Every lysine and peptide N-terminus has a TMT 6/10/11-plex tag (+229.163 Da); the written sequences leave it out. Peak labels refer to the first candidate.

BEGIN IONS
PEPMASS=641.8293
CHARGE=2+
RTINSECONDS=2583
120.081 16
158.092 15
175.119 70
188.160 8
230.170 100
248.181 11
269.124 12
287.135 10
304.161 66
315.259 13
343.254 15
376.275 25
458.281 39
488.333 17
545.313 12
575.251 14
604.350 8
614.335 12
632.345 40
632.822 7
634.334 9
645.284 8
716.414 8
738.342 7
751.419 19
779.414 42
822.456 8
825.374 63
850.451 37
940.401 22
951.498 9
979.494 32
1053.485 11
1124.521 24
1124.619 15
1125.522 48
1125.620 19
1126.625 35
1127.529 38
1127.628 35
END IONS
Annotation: {"175.119": "y(1)", "304.161": "y(2)", "738.342": "y(6)", "825.374": "y(7)", "940.401": "y(8)", "343.254": "b(1)", "458.281": "b(2)", "545.313": "b(3)", "632.345": "b(4)", "779.414": "b(5)", "850.451": "b(6)", "979.494": "b(7)", "158.092": "y(1)-NH3", "287.135": "y(2)-NH3", "614.335": "b(4)-H2O", "315.259": "a(1)", "604.350": "a(4)", "751.419": "a(5)", "822.456": "a(6)", "951.498": "a(7)", "632.822": "parent-H2O++", "120.081": "immonium F", "230.170": "tag ion"}
Best hit: LDSSFAEER - very strong, 99%
PTMs: only the fixed ones; Precursor mass error: +2.9 ppm; Share of listed intensity explained: 66%; Bond coverage: 8 of 8; From protein: Transferrin 2 (Tsf2, Q9VTZ5); Position in protein: 373-381; Species: Drosophila melanogaster; Observed mass: 1281.644 Da; Residues whose order the peaks leave open: none

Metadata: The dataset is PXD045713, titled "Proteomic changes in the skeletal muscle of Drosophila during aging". Sample origin: Drosophila melanogaster. The peptides come from proteins digested with trypsin. Note that the data were acquired on Orbitrap Fusion with HCD fragmentation.